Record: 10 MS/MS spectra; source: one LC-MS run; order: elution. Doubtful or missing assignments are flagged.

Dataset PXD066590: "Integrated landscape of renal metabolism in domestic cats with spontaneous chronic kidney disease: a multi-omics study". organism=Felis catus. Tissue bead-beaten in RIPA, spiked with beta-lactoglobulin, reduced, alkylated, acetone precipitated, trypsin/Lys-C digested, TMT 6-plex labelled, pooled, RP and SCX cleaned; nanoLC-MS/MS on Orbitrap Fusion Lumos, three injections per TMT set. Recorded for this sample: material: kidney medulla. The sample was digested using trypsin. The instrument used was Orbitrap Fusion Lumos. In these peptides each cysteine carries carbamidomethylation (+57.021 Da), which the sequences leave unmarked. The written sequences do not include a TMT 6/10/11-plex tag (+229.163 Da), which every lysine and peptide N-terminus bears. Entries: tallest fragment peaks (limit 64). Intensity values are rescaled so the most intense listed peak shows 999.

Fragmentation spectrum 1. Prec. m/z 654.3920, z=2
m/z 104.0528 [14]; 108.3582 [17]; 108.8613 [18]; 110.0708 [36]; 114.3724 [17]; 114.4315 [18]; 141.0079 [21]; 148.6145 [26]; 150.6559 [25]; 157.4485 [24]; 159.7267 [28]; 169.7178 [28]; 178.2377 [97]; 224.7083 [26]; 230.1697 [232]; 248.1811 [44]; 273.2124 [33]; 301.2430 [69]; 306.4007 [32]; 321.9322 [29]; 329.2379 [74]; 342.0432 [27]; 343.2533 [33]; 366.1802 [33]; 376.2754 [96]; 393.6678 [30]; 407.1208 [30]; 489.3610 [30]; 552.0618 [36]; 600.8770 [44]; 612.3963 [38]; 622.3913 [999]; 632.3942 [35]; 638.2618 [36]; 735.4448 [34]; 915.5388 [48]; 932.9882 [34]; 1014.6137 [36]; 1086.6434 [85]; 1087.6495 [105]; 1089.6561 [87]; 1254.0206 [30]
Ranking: none found
Measured neutral mass: 1306.769 Da

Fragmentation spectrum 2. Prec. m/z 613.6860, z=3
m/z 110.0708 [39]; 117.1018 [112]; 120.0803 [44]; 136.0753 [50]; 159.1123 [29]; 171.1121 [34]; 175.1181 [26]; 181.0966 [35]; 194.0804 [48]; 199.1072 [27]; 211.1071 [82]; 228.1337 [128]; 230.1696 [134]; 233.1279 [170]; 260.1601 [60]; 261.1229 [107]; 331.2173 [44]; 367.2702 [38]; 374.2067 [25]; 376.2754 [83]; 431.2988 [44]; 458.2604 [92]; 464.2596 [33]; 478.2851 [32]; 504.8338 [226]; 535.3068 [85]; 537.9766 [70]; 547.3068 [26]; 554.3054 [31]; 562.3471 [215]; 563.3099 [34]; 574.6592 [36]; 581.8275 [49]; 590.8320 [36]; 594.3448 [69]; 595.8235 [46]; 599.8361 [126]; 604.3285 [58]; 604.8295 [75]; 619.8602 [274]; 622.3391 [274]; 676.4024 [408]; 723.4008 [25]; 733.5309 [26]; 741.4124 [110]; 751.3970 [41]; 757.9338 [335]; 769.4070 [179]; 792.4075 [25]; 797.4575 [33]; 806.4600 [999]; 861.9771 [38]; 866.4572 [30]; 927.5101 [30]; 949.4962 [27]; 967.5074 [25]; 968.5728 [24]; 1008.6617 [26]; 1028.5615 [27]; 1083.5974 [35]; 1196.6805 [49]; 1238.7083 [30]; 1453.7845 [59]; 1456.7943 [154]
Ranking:
#1 FTGSISPPNLPRPAR, probability 0.55
Measured neutral mass: 1838.036 Da
Marked peaks:
175.12 y1 +R
478.29 b2 +FT
535.31 b3 +G
622.34 b4 +S
797.46 b13++
806.46 y7-NH3
723.40 y14-NH3++
604.33 b4-H2O
594.34 a4
120.08 F immonium
230.17 whole tag

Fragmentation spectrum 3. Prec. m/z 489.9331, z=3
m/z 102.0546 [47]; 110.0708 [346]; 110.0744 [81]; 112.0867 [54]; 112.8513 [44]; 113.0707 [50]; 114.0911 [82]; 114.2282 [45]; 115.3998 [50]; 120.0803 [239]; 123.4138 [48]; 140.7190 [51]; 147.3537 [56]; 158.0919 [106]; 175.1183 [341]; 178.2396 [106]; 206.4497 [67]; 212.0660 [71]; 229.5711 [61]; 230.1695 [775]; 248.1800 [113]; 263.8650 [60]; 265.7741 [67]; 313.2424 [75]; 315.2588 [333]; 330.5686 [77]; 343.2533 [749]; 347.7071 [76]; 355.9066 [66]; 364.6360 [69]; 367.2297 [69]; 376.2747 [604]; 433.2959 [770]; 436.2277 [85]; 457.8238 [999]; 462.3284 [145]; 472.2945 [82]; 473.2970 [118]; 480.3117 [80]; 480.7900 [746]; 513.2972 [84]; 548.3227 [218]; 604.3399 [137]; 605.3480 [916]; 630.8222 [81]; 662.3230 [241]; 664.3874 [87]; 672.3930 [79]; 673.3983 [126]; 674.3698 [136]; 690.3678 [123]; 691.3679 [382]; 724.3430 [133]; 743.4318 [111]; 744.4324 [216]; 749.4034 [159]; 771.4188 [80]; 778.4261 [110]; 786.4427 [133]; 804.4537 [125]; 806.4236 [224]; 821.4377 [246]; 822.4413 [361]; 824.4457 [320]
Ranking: no peptide assigned
Measured neutral mass: 1466.777 Da

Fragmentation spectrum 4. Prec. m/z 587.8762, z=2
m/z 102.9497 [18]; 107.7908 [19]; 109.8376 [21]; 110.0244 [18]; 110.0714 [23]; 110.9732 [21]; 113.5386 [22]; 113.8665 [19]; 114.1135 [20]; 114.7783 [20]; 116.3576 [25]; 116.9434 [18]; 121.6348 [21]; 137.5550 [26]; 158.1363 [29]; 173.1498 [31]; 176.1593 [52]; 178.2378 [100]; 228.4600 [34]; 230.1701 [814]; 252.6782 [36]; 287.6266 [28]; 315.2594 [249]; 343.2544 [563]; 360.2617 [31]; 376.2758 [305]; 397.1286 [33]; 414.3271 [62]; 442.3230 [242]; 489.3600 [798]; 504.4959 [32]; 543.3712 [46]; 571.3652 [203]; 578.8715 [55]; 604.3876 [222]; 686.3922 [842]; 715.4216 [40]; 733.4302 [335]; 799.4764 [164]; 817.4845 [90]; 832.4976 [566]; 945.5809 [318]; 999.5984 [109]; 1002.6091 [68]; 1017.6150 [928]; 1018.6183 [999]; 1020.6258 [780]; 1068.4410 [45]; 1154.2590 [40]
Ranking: no confident match
Measured neutral mass: 1173.738 Da

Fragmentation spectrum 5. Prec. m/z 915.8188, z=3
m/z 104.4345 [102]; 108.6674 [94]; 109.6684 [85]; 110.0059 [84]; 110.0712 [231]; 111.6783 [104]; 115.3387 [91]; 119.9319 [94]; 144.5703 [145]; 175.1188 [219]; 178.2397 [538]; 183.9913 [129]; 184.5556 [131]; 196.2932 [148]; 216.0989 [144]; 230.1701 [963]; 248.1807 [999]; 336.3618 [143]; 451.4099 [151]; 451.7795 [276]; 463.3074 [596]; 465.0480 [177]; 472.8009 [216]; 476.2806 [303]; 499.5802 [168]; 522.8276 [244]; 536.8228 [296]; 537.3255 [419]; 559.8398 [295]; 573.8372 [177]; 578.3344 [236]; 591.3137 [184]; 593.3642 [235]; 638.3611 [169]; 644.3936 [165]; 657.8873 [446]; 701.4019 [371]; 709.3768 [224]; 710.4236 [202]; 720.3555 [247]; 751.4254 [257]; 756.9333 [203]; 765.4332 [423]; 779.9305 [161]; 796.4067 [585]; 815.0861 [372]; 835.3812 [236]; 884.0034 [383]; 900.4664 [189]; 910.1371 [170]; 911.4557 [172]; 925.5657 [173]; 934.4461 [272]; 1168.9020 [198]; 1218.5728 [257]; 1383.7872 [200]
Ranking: no peptide assigned
Measured neutral mass: 2744.435 Da

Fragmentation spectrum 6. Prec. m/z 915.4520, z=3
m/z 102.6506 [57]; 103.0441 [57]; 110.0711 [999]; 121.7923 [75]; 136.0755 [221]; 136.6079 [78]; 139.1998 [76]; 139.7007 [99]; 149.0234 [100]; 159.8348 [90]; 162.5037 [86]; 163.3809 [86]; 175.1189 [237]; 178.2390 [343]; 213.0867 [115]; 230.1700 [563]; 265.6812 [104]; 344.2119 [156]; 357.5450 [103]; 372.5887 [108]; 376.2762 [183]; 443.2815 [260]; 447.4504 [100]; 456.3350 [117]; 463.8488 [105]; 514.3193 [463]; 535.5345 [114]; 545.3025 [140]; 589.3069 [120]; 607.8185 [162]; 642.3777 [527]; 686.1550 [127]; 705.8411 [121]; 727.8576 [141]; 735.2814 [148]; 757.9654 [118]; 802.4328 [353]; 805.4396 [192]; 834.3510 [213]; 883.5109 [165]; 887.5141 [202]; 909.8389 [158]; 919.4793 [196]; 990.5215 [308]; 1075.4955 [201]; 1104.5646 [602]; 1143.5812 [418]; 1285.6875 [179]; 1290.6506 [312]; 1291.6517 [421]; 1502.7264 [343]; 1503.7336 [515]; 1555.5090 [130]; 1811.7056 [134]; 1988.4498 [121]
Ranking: no reliable match
Measured neutral mass: 2743.334 Da
Seems to contain ions of: NVAQYNANHPDFPMQIEQLER [z=3] - y1 175.12, b2 443.28, b3 514.32, y4 545.30, b4 642.38, b5 805.44, b6 919.48, b7 990.52, b8 1104.56, y9 1143.58, y10 1290.65, y12 1502.73

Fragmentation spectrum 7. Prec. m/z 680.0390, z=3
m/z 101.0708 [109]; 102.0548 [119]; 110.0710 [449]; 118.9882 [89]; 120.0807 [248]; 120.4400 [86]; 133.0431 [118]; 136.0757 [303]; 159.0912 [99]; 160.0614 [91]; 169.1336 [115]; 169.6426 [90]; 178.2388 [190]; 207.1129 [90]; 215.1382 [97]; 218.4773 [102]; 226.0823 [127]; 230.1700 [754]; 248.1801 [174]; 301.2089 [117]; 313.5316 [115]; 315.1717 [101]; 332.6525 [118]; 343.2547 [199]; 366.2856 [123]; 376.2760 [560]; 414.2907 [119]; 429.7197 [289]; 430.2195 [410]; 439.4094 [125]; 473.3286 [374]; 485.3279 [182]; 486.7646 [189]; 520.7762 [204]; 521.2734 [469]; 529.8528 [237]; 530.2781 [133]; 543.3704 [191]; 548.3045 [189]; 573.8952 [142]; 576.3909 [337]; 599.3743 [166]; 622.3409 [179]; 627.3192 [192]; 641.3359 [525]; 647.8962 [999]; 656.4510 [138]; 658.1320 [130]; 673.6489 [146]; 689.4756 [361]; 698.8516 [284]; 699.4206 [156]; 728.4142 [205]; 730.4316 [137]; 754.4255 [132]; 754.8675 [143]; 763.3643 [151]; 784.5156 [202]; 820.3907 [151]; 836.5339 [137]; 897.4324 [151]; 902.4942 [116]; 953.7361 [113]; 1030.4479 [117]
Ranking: none found
Measured neutral mass: 2037.095 Da

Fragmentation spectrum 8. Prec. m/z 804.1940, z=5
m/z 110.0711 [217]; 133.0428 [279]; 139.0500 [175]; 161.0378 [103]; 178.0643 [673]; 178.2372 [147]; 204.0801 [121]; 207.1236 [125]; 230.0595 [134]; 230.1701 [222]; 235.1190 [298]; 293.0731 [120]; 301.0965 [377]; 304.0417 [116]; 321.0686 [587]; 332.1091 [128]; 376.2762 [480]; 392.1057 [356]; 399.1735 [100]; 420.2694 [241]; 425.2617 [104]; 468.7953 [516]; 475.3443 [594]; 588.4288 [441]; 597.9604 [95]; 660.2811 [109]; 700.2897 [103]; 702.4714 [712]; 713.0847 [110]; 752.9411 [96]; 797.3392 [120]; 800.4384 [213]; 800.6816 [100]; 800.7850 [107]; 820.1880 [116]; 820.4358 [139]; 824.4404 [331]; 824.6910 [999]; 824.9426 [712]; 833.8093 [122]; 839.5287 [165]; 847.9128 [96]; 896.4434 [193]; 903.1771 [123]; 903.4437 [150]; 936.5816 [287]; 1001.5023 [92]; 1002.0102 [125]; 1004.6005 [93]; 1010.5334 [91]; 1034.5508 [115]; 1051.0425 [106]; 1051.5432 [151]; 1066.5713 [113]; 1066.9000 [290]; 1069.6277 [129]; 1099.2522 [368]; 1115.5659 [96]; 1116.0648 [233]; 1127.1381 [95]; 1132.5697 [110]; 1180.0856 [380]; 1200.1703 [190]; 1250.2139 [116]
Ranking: no reliable match
Measured neutral mass: 4015.934 Da

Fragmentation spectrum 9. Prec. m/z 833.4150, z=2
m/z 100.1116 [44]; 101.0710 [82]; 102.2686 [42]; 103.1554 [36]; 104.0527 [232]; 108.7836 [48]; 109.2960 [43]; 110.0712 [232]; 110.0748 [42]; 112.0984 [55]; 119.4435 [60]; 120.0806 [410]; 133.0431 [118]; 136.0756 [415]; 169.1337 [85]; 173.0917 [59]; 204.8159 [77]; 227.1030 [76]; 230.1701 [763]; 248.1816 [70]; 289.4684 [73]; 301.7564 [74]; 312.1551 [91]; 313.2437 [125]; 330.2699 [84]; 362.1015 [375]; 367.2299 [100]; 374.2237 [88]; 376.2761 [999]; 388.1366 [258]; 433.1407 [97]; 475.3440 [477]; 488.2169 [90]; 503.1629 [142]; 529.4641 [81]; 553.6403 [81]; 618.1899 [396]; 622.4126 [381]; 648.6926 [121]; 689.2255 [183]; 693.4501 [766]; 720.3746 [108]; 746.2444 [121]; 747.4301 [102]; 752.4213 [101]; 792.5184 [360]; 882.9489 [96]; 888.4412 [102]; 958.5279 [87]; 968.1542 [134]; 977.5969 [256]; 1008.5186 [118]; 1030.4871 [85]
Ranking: unassigned
Measured neutral mass: 1664.815 Da

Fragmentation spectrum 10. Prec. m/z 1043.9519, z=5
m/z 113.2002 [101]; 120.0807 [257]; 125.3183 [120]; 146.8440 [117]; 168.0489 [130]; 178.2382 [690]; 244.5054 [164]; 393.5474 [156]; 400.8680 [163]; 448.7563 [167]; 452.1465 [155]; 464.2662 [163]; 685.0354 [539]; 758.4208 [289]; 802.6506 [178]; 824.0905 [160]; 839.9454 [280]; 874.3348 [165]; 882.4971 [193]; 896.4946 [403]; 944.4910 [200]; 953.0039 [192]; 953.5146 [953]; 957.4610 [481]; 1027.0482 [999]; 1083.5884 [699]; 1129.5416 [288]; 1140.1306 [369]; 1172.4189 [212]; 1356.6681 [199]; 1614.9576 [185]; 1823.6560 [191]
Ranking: no peptide assigned
Measured neutral mass: 5214.723 Da